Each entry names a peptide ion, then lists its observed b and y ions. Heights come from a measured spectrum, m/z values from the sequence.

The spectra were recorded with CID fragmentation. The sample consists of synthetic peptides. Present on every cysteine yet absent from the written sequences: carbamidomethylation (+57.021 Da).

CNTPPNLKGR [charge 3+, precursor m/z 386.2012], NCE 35
[175.119,645] y1+
[232.140,968] y2+
[275.081,4517] b2+
[294.185,968] y5++
[342.711,5806] y6++
[360.235,2581] y3+
[376.129,1936] b3+
[391.238,8066] y7++
[441.761,10000] y8++
[463.232,323] b8++
[473.319,1290] y4+
[491.742,645] b9++
[498.783,1290] y9++
[570.234,645] b5+
[587.362,645] y5+
[684.277,1290] b6+

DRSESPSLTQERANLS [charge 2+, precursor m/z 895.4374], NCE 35
[359.167,100] b3+
[459.736,300] y8++
[488.210,700] b4+
[560.315,900] y5+
[575.242,400] b5+
[689.358,300] y6+
[693.834,400] b12++
[716.357,200] y13++
[729.353,400] b13++
[759.327,200] b7+
[786.374,1000] b14++
[817.416,300] y7+
[837.924,10000] y15++
[842.916,1600] b15++
[872.411,700] b8+
[918.464,400] y8+
[973.458,100] b9+
[1031.548,100] y9+
[1101.517,300] b10+
[1118.580,200] y10+
[1215.633,900] y11+
[1230.560,800] b11+
[1302.665,1300] y12+
[1431.707,200] y13+
[1518.740,300] y14+

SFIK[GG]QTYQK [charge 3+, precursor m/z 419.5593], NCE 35
[147.113,300] y1+
[235.108,3401] b2+
[270.145,200] y4++
[275.171,200] y2+
[295.668,900] b4++
[334.174,700] y5++
[348.192,900] b3+
[359.698,800] b5++
[410.222,1100] b6++
[438.235,1600] y3+
[455.243,2300] y6++
[491.753,200] b7++
[511.785,10000] y7++
[539.282,1600] y4+
[555.783,400] b8++
[585.319,300] y8++
[590.330,500] b4+
[667.341,500] y5+
[718.388,100] b5+

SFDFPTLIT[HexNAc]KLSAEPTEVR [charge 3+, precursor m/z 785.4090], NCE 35
[235.108,200] b2+
[274.187,100] y2+
[301.169,100] y5++
[350.135,1400] b3+
[497.203,800] b4+
[565.314,300] y10++
[594.256,100] b5+
[601.330,2100] y5+
[730.373,600] y6+
[733.893,100] b11++
[773.920,1200] y12++
[801.410,600] y7+
[808.388,200] b7+
[830.462,200] y13++
[880.986,400] y14++
[888.442,700] y8+
[921.472,200] b8+
[929.512,10000] y15++
[1001.526,100] y9+
[1003.046,1801] y16++
[1060.560,5698] y17++

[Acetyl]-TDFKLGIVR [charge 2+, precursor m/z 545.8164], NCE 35
[175.119,600] y1+
[259.092,200] b2+
[274.187,600] y2+
[343.240,900] y6++
[387.271,500] y3+
[406.161,900] b3+
[416.774,6899] y7++
[444.293,7500] y4+
[474.287,2200] y8++
[534.256,300] b4+
[557.377,10000] y5+
[647.340,1801] b5+
[685.472,3701] y6+
[704.361,100] b6+
[817.445,200] b7+
[832.540,700] y7+
[916.514,200] b8+
[947.567,400] y8+

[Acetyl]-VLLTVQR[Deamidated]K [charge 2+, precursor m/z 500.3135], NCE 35
[147.113,300] y1+
[255.170,4399] b2+
[304.198,400] y2+
[316.690,900] y5++
[368.254,2200] b3+
[373.232,3701] y6++
[427.261,300] b7++
[429.774,7402] y7++
[432.257,1600] y3+
[469.302,1899] b4+
[531.325,3401] y4+
[568.370,400] b5+
[632.373,10000] y5+
[745.457,3101] y6+
[853.514,1300] b7+
[858.541,800] y7+

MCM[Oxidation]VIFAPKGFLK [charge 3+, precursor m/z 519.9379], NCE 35
[260.197,200] y2+
[292.078,1600] b2+
[296.694,100] y5++
[345.221,3301] y6++
[380.739,900] y7++
[407.265,2200] y3+
[439.114,500] b3+
[454.274,1500] y8++
[464.287,800] y4+
[510.816,4900] y9++
[538.182,800] b4+
[560.350,2100] y10++
[576.274,200] b10++
[592.382,500] y5+
[633.868,8198] y11++
[649.808,500] b11++
[651.266,2800] b5+
[689.434,2300] y6+
[706.350,500] b12++
[713.883,10000] y12++
[760.472,900] y7+
[798.335,900] b6+
[869.372,9399] b7+
[907.540,1300] y8+
[1020.624,500] y9+
[1119.693,100] y10+

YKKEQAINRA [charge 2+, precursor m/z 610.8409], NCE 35
[292.166,2966] b2+
[360.199,1099] y3+
[401.214,220] y7++
[420.261,659] b3+
[431.245,330] b7++
[465.262,7803] y8++
[473.283,1978] y4+
[488.267,220] b8++
[529.309,3296] y9++
[544.320,2637] y5+
[549.303,1868] b4+
[566.317,3735] b9++
[672.379,4504] y6+
[677.362,549] b5+
[748.399,659] b6+
[801.421,8789] y7+
[861.483,989] b7+
[929.516,10000] y8+
[975.526,220] b8+

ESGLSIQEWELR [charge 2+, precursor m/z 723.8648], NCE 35
[274.103,300] b3+
[288.203,1400] y2+
[387.187,500] b4+
[417.246,2700] y3+
[430.717,200] y6++
[474.219,400] b5+
[487.259,200] y7++
[530.775,300] y8++
[587.304,1000] b6+
[603.325,4199] y4+
[615.828,1200] y10++
[659.344,600] y11++
[715.362,2200] b7+
[732.367,4099] y5+
[844.405,1000] b8+
[860.426,10000] y6+
[973.510,3501] y7+
[1030.484,500] b9+
[1060.542,7300] y8+
[1159.527,500] b10+
[1173.626,300] y9+
[1230.648,400] y10+
[1272.611,300] b11+

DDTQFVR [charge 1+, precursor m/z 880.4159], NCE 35
[607.236,400] b5+
[650.362,10000] y5+
[706.304,100] b6+
[765.389,3701] y6+

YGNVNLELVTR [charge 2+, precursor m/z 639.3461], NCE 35
[221.092,345] b2+
[276.167,1897] y2+
[335.135,2069] b3+
[375.235,2069] y3+
[434.203,1897] b4+
[488.319,3103] y4+
[529.304,345] y9++
[548.246,1207] b5+
[617.362,6553] y5+
[661.330,862] b6+
[730.446,3794] y6+
[790.373,862] b7+
[844.489,10000] y7+
[903.457,690] b8+
[943.557,1552] y8+
[1002.525,1207] b9+
[1057.600,345] y9+
[1103.573,345] b10+
[1114.621,345] y10+

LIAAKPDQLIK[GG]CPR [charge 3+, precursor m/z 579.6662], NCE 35
[227.175,600] b2+
[272.172,200] y2+
[298.213,200] b3+
[337.674,300] y4++
[369.250,200] b4+
[394.216,500] y5++
[419.245,300] b8++
[432.202,700] y3+
[450.758,300] y6++
[475.787,300] b9++
[497.345,300] b5+
[514.787,1899] y7++
[532.329,200] b10++
[620.827,400] y9++
[653.398,400] b11++
[674.340,1500] y4+
[684.874,400] y10++
[709.424,300] b7+
[720.393,1600] y11++
[755.912,10000] y12++
[787.424,500] y5+
[812.454,700] y13++
[837.483,400] b8+
[900.508,200] y6+
[950.567,400] b9+
[1063.651,200] b10+
[1240.647,100] y9+

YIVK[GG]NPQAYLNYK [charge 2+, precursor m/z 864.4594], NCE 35
[277.155,600] b2+
[310.176,300] y2+
[376.223,500] b3+
[424.219,900] y3+
[537.303,1300] y4+
[618.361,2200] b4+
[676.852,2500] y10++
[700.366,2000] y5+
[709.875,100] b11++
[726.386,7202] y11++
[732.404,2900] b5+
[771.404,1400] y6+
[782.928,400] y12++
[791.407,300] b12++
[829.457,300] b6+
[899.462,300] y7+
[957.515,600] b7+
[996.515,10000] y8+
[1028.552,1300] b8+
[1110.558,7100] y9+
[1191.616,1000] b9+
[1304.700,1000] b10+
[1352.696,1600] y10+
[1418.743,600] b11+
[1451.764,700] y11+
[1581.806,200] b12+

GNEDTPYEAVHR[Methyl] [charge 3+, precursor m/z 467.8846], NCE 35
[172.072,1000] b2+
[189.135,100] y1+
[248.653,100] y4++
[301.114,700] b3+
[326.194,200] y2+
[394.706,300] y6++
[416.141,700] b4+
[425.262,300] y3+
[443.233,5200] y7++
[493.756,4500] y8++
[496.299,200] y4+
[517.189,200] b5+
[551.270,6802] y9++
[607.260,1899] b11++
[615.791,10000] y10++